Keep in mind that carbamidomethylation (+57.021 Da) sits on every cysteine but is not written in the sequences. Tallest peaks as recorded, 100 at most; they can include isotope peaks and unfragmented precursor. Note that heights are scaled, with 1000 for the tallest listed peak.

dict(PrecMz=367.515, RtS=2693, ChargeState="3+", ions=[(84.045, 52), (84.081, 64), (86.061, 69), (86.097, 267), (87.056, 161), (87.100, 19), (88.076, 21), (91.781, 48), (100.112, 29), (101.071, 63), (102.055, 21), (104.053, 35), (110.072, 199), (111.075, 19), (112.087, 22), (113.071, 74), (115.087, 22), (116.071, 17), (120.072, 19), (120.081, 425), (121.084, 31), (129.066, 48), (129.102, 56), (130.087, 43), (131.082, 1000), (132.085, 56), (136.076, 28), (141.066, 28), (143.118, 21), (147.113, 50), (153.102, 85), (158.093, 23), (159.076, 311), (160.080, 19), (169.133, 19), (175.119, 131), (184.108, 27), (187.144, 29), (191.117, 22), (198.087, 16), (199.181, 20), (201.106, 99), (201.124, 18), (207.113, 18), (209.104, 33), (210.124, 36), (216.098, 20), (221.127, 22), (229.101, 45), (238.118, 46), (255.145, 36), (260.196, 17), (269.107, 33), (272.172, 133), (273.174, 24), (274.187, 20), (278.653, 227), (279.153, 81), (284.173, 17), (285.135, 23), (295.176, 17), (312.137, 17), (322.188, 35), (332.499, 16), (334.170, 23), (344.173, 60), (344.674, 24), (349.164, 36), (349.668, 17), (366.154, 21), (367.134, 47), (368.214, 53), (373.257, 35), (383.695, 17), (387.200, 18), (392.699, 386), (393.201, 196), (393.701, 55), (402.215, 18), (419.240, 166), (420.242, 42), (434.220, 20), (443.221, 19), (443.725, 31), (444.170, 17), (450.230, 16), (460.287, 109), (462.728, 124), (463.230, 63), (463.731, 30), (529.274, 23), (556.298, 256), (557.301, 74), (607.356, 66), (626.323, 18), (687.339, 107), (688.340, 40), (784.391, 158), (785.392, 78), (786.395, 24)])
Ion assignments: y1 175.119; y2 272.172; y3 419.240; y3^2+ 210.124; y4 556.298; y4^2+ 278.653; y5 687.339; y5^2+ 344.173; y6 784.391; y6^2+ 392.699; y7^2+ 443.221; b2 159.076; b3 216.098; y1-17 158.093; y2-17 255.145; y3-17 402.215; y7-18^2+ 434.220; y8-18^2+ 462.728; b2-18 141.066; b3-18 198.087; a2 131.082; int(AG-28) 101.071; int(AG) 129.066; int(PM-28) 201.106; int(PM) 229.101; int(MH) 269.107; int(HF) 285.135; imm. M 104.053; imm. H 110.072; imm. R-17 112.087; imm. F 120.081; imm. H M+1 111.075; imm. F M+1 121.084; a2 M+1 132.085; b2 M+1 160.080; y2 M+1 273.174; y4^2+ M+1 279.153; y5^2+ M+1 344.674; y6^2+ M+1 393.201; y6^2+ M+2 393.701; y3 M+1 420.242; y8-18^2+ M+1 463.230; y8-18^2+ M+2 463.731; y4 M+1 557.301; y5 M+1 688.340; y6 M+1 785.392; y6 M+2 786.395
Interpretation: SAGTPMHFPR - near certain, 99%
Calculated monoisotopic mass: 1099.5233 Da | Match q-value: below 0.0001 | Protein: Retinal guanylyl cyclase 1 (Gucy2e, P52785) | Position in protein: 432-441 | Protein's organism: Mus musculus | Residues whose order the peaks leave open: S1-A2

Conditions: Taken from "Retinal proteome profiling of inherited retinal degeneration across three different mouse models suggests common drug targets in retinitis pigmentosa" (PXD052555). The sample was taken from Mus musculus. Experimental condition: material: retina; genotype: wild type; health: healthy; time: postnatal day 38; setting: dark rearing to postnatal day 28, then cyclic light rearing for 9 days; sex: male. Protease: trypsin. Setup: Q Exactive, HCD.